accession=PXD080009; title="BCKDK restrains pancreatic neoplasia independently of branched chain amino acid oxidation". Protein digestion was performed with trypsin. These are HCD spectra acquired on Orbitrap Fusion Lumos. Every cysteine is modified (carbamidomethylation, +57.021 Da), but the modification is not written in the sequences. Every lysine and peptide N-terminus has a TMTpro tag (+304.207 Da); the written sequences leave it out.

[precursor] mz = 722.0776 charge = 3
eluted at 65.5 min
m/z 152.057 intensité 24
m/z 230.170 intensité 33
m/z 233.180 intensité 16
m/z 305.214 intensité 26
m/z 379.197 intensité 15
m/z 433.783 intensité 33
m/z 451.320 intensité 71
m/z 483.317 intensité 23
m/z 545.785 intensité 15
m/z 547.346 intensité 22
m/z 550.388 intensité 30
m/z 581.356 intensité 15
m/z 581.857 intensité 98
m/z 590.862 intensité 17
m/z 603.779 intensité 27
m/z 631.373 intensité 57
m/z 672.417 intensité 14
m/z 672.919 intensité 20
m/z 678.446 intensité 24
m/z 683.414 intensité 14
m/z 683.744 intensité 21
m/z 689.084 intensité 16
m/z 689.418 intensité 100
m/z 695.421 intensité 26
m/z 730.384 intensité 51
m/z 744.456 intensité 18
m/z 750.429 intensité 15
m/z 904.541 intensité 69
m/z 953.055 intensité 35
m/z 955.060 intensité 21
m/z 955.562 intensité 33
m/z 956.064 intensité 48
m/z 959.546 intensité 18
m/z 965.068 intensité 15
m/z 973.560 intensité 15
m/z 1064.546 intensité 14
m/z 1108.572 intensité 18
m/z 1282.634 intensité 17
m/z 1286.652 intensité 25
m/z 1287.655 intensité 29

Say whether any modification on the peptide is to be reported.
Yes; phosphorylation on S5.

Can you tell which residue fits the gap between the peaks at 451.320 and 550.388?
They sit 99.068 apart, and that matches valine (V) (residue mass 99.068).

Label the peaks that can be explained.
y1 = 451.320; y2 = 550.388; y3 = 678.446; y5 = 904.541; b2^2+ = 433.783; b3^2+ = 483.317; b4^2+ = 547.346; y6-H3PO4 = 973.560; b5-H3PO4^2+ = 581.857; prec-H3PO4^3+ = 689.418; intact tag = 305.214

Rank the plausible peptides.
1. KEVQS[+79.9663]PEQVK [99%]

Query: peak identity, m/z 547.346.
The ion b4^2+ gives the peak at m/z 547.346; it corresponds to the first 4 residues (KEVQ), charge 2+.

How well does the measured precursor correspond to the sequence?
The error is -0.6 ppm relative to the theoretical m/z of 722.0780.